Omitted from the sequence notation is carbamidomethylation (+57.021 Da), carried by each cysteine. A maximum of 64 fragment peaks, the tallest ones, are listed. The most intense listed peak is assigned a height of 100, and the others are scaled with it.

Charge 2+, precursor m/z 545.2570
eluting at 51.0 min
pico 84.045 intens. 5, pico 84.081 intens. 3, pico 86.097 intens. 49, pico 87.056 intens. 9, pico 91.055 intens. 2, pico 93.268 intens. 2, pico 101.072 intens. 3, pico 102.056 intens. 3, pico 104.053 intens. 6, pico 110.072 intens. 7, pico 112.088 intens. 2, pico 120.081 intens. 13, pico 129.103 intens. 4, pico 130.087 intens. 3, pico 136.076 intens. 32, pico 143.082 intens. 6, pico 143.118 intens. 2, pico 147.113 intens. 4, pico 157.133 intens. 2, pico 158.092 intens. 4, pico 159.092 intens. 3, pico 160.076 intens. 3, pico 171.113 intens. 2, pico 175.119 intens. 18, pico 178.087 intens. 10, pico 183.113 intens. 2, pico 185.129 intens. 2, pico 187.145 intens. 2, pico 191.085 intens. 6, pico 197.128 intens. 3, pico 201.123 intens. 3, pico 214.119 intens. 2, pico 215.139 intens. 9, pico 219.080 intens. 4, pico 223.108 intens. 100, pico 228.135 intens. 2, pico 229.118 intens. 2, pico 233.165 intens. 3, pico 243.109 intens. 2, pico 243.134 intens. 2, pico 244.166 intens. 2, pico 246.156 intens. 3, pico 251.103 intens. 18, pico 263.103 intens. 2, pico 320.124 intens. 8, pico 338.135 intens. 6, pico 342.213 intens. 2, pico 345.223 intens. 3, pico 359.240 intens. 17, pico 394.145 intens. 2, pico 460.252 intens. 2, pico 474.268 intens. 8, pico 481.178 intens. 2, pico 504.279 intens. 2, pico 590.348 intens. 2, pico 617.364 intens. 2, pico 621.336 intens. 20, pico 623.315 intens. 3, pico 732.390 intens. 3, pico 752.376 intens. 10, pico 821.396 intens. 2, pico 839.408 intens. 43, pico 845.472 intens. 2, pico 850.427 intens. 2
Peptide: SYSMFDLAR (prob. 0.99)
PTMs: none; Formula: C48H72N12O15S; Intensity explained: 76%; Bond coverage: 7 of 8; Peptide ends: one end was not made by the enzyme
Fragment ions: immonium L/I (86.097) | immonium M (104.053) | immonium R-NH3 (112.088) | immonium F (120.081) | immonium Y (136.076) | internal-LA-CO (157.133) | y1-NH3 (158.092) | y1 (175.119) | internal-LA (185.129) | internal-SM-CO (191.085) | internal-DL-CO (201.123) | internal-SM (219.080) | a2 (223.108) | internal-DL (229.118) | y2 (246.156) | b2 (251.103) | internal-FD (263.103) | b3-H2O (320.124) | b3 (338.135) | y3-NH3 (342.213) | y3 (359.240) | internal-MFD (394.145) | y4 (474.268) | internal-SMFD (481.178) | y5 (621.336) | y6 (752.376) | y7-H2O (821.396) | y7 (839.408)

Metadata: The digesting enzyme was trypsin. Dissociation method: HCD.